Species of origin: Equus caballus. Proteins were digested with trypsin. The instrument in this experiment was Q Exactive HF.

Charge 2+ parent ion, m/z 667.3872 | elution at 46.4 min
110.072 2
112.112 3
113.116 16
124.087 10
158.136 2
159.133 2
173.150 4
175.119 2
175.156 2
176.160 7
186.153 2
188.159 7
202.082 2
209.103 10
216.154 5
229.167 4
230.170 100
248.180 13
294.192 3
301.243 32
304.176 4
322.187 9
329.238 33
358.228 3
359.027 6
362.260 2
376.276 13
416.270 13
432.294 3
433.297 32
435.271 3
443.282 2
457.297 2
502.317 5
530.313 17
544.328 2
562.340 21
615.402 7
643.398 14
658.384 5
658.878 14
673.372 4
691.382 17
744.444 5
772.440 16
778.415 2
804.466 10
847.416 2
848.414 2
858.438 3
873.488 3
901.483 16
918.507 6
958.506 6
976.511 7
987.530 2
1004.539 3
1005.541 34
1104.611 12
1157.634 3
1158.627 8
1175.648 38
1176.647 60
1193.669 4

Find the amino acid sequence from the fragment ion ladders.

The precursor ion at m/z 667.3872 carries charge 2+, so its neutral mass is 1332.760 Da.

y series, C-terminal residue first, counted from water plus a proton (19.018):
y1 376.276: +357.258 = K(+229.16)
y2 433.297: +57.021 = G
y3 562.340: +129.043 = E
y4 691.382: +129.042 = E
y5 804.466: +113.084 = L/I
y6 918.507: +114.041 = N
y7 1005.541: +87.034 = S
Interval from the last y ion to the full peptide (MH+): 328.23 = V with the terminal +229.16

Series: b; read from: N-terminus; start: a proton (1.007):
b1 329.238: +328.231 = V with the terminal +229.16
b2 416.270: +87.032 = S
b3 530.313: +114.043 = N
b4 643.398: +113.085 = L/I
b5 772.440: +129.042 = E
b6 901.483: +129.043 = E
b7 958.506: +57.023 = G
Between the last b ion and the whole peptide (MH+ - H2O): 357.25 = K(+229.16)

(tmt)-VSNLEEGK(tmt), calculated mass 1332.765 Da, is the peptide that was matched. Caveat: nothing in these steps tells L from I.

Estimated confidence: 99%
Ions assigned: 202.082 SN internal | 230.170 intact tag | 301.243 a1 | 329.238 b1 | 376.276 y1 | 416.270 b2 | 433.297 y2 | 502.317 a3 | 530.313 b3 | 544.328 y3-H2O | 562.340 y3 | 615.402 a4 | 643.398 b4 | 658.384 prec-H2O++ | 658.878 prec-NH3++ | 673.372 y4-H2O | 691.382 y4 | 744.444 a5 | 772.440 b5 | 804.466 y5 | 873.488 a6 | 901.483 b6 | 918.507 y6 | 958.506 b7 | 987.530 y7-H2O | 1005.541 y7